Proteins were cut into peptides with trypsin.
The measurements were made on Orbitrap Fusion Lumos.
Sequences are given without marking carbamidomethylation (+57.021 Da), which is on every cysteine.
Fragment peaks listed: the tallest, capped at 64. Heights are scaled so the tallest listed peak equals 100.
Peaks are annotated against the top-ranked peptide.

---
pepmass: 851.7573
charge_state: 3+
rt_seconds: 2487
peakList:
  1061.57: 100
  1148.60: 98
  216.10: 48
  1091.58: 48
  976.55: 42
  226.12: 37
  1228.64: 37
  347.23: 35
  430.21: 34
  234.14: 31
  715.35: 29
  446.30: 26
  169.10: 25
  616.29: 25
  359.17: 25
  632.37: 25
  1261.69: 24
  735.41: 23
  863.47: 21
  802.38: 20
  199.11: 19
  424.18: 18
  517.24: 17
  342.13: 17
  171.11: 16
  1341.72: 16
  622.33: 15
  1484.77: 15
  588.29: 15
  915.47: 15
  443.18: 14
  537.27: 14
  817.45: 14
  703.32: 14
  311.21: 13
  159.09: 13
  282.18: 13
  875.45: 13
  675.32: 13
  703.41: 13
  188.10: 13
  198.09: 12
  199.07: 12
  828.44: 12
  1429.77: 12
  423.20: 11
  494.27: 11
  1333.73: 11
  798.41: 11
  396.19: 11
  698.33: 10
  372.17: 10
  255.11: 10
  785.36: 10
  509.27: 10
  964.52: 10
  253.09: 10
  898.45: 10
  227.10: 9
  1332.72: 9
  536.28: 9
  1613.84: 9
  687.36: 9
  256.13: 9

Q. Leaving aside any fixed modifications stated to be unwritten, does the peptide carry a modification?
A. Yes. Modification entry: methylation on E10.

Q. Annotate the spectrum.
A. 171.11 is a2, 199.11 is b2, 342.13 is PED internal, 443.18 is b4, 494.27 is y4, 622.33 is y5, 735.41 is y6, 798.41 is y13-NH3^2+, 863.47 is y7, 875.45 is y14^2+, 976.55 is y8, 1091.58 is y9, 1228.64 is y10, 1341.72 is y11, 1484.77 is y12

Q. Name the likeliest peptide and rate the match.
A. TPEDTIFHQE[+14.0157]LHDLQLQYVGR (90%)

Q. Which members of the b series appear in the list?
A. b2 and b4.

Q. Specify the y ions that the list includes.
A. y4, y5, y6, y7, y8, y9, y10, y11, y12 and y14.

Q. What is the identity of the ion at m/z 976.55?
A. Assignment for m/z 976.55: y8, i.e. the last 8 residues (LQLQYVGR), charge 1+.